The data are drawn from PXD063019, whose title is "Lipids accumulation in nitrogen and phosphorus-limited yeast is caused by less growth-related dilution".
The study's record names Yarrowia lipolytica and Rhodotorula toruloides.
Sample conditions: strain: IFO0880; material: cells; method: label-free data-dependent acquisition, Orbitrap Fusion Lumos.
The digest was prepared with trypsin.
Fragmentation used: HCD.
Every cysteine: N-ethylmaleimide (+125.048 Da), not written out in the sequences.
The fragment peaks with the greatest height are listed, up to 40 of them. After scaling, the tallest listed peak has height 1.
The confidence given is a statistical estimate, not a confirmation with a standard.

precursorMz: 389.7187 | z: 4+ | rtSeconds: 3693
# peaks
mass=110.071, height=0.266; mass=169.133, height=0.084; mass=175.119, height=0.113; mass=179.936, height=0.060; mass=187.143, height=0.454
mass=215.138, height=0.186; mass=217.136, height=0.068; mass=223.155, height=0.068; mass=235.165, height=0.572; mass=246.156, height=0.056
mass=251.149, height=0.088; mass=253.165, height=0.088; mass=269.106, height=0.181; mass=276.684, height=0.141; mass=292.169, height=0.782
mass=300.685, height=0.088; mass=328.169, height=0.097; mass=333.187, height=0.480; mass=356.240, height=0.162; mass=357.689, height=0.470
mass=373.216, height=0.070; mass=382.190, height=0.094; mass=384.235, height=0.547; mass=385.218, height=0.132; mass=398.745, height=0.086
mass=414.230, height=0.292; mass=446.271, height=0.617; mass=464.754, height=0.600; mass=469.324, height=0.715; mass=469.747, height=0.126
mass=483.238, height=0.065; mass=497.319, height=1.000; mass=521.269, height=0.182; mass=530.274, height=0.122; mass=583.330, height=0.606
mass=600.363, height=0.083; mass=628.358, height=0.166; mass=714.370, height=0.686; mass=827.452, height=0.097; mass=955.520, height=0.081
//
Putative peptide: LRGGLMTLMHISAR (0.99)
Modifications: none
Explained intensity: 87%
Precursor neutral mass: 1554.846 Da
Ion assignments: {"b5": 497.32, "y5(2+)": 292.17, "a5": 469.32, "y6": 714.37, "y4": 446.27, "y5": 583.33, "y8(2+)": 464.75, "b4": 384.24, "y3": 333.19, "y6(2+)": 357.69, "internal TL-28": 187.14, "y7(2+)": 414.23, "immonium H": 110.07, "internal TL": 215.14, "y9-18(2+)": 521.27, "internal MH": 269.11, "b6": 628.36, "a4": 356.24, "parent-18(4+)": 385.22, "y9(2+)": 530.27, "y1": 175.12, "y7": 827.45, "internal LMH": 382.19, "b2-17": 253.17, "internal HI": 251.15, "a6": 600.36, "b9-18": 955.52, "internal HI-28": 223.16, "internal TLMH": 483.24, "y2": 246.16}